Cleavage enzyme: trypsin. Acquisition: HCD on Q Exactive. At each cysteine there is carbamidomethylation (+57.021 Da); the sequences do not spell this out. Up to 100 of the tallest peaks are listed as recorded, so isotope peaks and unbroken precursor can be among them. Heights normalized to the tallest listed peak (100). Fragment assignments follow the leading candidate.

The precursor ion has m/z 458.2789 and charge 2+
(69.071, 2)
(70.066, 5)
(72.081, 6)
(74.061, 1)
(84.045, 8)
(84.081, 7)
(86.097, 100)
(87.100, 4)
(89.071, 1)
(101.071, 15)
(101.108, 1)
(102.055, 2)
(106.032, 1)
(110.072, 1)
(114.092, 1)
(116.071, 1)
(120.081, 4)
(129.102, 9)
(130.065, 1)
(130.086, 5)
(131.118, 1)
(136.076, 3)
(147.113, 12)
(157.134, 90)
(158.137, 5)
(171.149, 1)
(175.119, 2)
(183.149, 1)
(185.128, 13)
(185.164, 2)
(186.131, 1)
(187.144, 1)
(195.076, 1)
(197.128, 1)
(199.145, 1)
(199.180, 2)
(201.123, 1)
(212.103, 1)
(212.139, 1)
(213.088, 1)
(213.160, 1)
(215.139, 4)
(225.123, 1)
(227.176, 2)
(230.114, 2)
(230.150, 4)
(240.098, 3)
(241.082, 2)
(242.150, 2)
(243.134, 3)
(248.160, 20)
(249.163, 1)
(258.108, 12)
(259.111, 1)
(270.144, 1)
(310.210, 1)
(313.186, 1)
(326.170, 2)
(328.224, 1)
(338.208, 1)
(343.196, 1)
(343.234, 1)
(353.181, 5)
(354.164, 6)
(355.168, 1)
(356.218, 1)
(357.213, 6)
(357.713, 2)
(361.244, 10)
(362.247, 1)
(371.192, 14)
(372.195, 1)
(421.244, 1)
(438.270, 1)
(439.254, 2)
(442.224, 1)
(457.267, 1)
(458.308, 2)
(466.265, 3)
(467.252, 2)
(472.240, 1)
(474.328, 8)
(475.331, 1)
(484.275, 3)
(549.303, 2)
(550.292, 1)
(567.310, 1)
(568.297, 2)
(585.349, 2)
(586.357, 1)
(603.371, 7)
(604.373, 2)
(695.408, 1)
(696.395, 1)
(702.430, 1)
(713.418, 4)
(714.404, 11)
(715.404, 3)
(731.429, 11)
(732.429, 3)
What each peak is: y1 = 147.113; y2 = 248.160; y3 = 361.244; y4 = 474.328; y5 = 603.371; y6 = 731.429; b2 = 185.128; b3 = 313.186; b4 = 442.224; y1-H2O = 129.102; y1-NH3 = 130.086; y2-H2O = 230.150; y3-H2O = 343.234; y6-H2O = 713.418; y6-NH3 = 714.404; y6-H2O(2+) = 357.213; a2 = 157.134; int(LT-CO) = 187.144; int(LT-H2O) = 197.128; int(LL-CO) = 199.180; int(LT) = 215.139; int(EL-H2O) = 225.123; int(LL) = 227.176; int(QE-CO) = 230.114; int(QE-H2O) = 240.098; int(IQ) = 242.150; int(EL) = 243.134; int(QE) = 258.108; int(LLT-H2O) = 310.210; int(LLT) = 328.224; int(ELL-H2O) = 338.208; int(IQE-H2O) = 353.181; int(ELL) = 356.218; int(IQE) = 371.192; int(ELLT) = 457.267; int(IQEL) = 484.275; imm T = 74.061; imm E-H2O = 84.045; imm K-NH3 = 84.081; imm L/I = 86.097; imm Q = 101.071; imm K = 101.108; imm E = 102.055; imm L/I+i = 87.100; a2+i = 158.137; b2+i = 186.131; y2+i = 249.163; int(QE)+i = 259.111; y6-H2O(2+)+i = 357.713; y3+i = 362.247; int(IQE)+i = 372.195; y4+i = 475.331; y5+i = 604.373; y6-NH3+i = 715.404; y6+i = 732.429
Sequences that fit: {"AIQELLTK": "confident, 99%"}
Modifications: none | Error: -0.5 ppm | Cleavages seen: 6 of 7 | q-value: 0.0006